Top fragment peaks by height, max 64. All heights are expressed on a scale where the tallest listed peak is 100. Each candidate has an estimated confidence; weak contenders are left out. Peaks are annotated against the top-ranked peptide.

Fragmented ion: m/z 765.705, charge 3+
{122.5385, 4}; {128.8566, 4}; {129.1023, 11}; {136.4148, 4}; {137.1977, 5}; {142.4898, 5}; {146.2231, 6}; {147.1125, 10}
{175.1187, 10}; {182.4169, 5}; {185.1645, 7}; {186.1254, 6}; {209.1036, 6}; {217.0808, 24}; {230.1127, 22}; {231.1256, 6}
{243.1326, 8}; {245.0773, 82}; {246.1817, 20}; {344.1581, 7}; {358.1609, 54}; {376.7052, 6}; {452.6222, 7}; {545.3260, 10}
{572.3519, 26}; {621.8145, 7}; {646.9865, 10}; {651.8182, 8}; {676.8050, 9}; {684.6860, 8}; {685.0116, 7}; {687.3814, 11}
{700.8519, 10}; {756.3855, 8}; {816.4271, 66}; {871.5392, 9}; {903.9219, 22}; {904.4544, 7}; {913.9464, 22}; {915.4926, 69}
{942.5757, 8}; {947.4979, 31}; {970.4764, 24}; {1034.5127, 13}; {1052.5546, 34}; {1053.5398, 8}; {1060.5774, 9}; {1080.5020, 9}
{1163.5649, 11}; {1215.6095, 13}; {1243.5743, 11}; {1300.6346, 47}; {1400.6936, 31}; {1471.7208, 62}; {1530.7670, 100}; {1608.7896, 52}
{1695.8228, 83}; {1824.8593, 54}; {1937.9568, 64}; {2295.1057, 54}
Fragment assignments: 175.1187 [y(1)], 572.3519 [y(5)], 687.3814 [y(6)], 816.4271 [y(7)], 915.4926 [y(8)], 1052.5546 [y(9)], 1215.6095 [y(10)], 1400.6936 [y(12)], 700.8519 [y(12)++], 1471.7208 [y(13)], 1608.7896 [y(14)], 1695.8228 [y(15)], 1824.8593 [y(16)], 1937.9568 [y(17)], 245.0773 [b(2)], 358.1609 [b(3)], 1080.5020 [b(10)], 1243.5743 [b(11)], 903.9219 [y(16)-H2O++], 217.0808 [a(2)], 2295.1057 [precursor], 209.1036 [int(HA)], 243.1326 [int(EL)]
Possible sequences:
1) DELLESHAGQYHVEDVVQAR (99%)
Formula: C98H151N29O35 | Intensity explained: 63% | From protein: Condensin complex subunit 1 (LOC113499036, A0A7E5W3F9) | Position in protein: 13-32 | Organism: Trichoplusia ni | Precursor neutral mass: 2294.093 Da

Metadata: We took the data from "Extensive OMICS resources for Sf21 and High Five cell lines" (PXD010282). The study's record names Spodoptera frugiperda and Trichoplusia ni. Recorded for this sample: strain: High Five; material: cells; extract: tryptic peptides, high pH reversed-phase prefractionated; method: MaxQuant Andromeda peak list, HCD FTMS. Peptides were produced with trypsin as the protease. The peak lists were processed by MaxQuant, which moves fragments of known charge to their 1+ m/z.